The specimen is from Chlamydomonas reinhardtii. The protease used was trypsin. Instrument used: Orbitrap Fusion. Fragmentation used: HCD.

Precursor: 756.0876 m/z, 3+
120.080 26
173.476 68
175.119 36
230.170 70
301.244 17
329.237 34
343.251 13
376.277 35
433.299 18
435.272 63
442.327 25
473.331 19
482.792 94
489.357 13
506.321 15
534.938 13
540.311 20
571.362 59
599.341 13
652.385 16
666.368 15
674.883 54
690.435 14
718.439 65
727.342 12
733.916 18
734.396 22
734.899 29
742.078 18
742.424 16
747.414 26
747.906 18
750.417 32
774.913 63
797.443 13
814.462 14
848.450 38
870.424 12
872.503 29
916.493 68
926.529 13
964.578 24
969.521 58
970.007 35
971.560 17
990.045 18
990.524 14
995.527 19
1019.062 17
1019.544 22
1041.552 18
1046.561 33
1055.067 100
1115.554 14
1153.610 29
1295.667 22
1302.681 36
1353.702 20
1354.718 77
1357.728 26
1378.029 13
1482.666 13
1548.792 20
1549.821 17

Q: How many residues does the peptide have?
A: Residue count: 16.

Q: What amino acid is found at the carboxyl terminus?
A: The residue is arginine (R).

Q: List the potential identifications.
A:
1) [TMT6plex]-VLEFPGVSEDGK[TMT6plex]DFLR | 99%

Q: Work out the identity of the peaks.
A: 120.080 imm(F); 175.119 y1; 230.170 tag ion; 301.244 a1; 329.237 b1; 435.272 y3; 442.327 b2; 482.792 y6^2; 540.311 y7^2; 571.362 b3; 690.435 a4; 718.439 b4; 750.417 parent-NH3^3; 774.913 y12^2; 848.450 y13^2; 872.503 b6; 916.493 b13^2; 964.578 y6; 969.521 y15^2; 971.560 b7; 990.045 b14^2; 1046.561 b15^2; 1295.667 y9; 1302.681 b10; 1548.792 y12